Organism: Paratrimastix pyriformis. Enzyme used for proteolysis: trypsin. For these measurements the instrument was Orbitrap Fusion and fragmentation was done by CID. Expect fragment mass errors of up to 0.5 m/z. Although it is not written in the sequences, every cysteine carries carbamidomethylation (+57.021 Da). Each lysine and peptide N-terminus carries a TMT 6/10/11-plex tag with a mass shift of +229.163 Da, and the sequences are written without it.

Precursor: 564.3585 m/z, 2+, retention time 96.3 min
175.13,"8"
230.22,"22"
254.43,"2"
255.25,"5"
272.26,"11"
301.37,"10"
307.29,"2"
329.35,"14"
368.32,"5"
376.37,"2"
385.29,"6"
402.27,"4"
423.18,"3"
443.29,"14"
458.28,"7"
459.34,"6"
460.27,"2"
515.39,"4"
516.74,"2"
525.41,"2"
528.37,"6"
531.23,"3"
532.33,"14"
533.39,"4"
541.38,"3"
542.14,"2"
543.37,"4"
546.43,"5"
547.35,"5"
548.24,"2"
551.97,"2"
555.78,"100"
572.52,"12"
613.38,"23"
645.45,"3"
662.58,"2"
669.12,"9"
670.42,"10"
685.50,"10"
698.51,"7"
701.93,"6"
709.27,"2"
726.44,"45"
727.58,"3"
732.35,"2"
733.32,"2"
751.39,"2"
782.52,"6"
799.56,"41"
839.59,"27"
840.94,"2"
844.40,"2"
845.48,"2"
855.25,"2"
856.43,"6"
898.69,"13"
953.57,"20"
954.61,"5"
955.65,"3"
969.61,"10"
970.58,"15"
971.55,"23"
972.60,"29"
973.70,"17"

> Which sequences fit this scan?
VNLGILNR
Chance of being right: 0.99

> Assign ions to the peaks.
175.13 (y1) | 402.27 (y3) | 515.39 (y4) | 572.52 (y5) | 685.50 (y6) | 799.56 (y7) | 329.35 (b1) | 443.29 (b2) | 613.38 (b4) | 726.44 (b5) | 839.59 (b6) | 953.57 (b7) | 385.29 (y3-NH3) | 782.52 (y7-NH3) | 301.37 (a1) | 528.37 (a3) | 698.51 (a5) | 555.78 (precursor-H2O++) | 727.58 (b5 iso1) | 954.61 (b7 iso1)

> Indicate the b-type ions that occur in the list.
b1, b2, b4, b5, b6 and b7.

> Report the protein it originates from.
formate--tetrahydrofolate ligase (PAPYR_5307, A0ABQ8UMU2), residues 44 to 51.